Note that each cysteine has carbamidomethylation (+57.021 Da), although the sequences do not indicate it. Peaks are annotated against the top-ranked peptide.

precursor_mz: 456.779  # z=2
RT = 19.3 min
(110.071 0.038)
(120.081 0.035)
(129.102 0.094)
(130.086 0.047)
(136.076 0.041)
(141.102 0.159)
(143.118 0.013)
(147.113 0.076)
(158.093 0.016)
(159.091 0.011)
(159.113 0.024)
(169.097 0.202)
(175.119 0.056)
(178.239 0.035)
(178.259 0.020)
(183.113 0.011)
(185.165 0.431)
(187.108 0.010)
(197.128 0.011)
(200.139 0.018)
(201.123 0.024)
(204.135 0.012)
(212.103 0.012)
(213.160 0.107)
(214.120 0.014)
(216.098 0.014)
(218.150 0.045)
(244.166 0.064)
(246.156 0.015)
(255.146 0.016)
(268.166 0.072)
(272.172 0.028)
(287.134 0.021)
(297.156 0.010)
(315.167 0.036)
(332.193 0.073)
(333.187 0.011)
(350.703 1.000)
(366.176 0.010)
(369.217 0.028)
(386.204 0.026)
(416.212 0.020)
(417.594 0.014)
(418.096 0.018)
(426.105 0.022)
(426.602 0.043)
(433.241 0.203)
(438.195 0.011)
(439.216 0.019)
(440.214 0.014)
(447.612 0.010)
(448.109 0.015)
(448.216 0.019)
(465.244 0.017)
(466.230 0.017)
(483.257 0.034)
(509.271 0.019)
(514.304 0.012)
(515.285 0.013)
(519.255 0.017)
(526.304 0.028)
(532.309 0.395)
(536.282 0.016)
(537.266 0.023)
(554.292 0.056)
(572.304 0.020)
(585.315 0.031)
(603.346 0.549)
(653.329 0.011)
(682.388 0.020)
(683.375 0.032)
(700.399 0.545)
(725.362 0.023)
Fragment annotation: {"129.102": "y1-H2O", "130.086": "y1-NH3", "141.102": "int PA-CO", "147.113": "y1", "169.097": "int PA", "185.165": "a2", "197.128": "int VP", "200.139": "y2-H2O", "201.123": "y2-NH3", "213.160": "b2", "216.098": "int TN", "218.150": "y2", "268.166": "int VPA", "287.134": "int TNA", "315.167": "y3-NH3", "332.193": "y3", "350.703": "y7++", "386.204": "int AVTN", "416.212": "y4-NH3", "433.241": "y4", "483.257": "int PAVTN", "514.304": "y5-H2O", "515.285": "y5-NH3", "532.309": "y5", "554.292": "int PAVTNA", "603.346": "y6", "682.388": "y7-H2O", "683.375": "y7-NH3", "700.399": "y7"}
Match: LVPAVTNAK
P(correct): 99%
Alternatives: none in contention
Modified residues: none; Molecular formula: C41H73N11O12; Calculated monoisotopic mass: 911.5440 Da; Intensity explained: 82%; Neutral mass: 911.543 Da

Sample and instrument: Sample: Moorella thermoacetica ATCC 39073. The sample: strain: ATCC 39073. Protease for the digest: trypsin. Spectra from Orbitrap Fusion Lumos, fragmentation method HCD.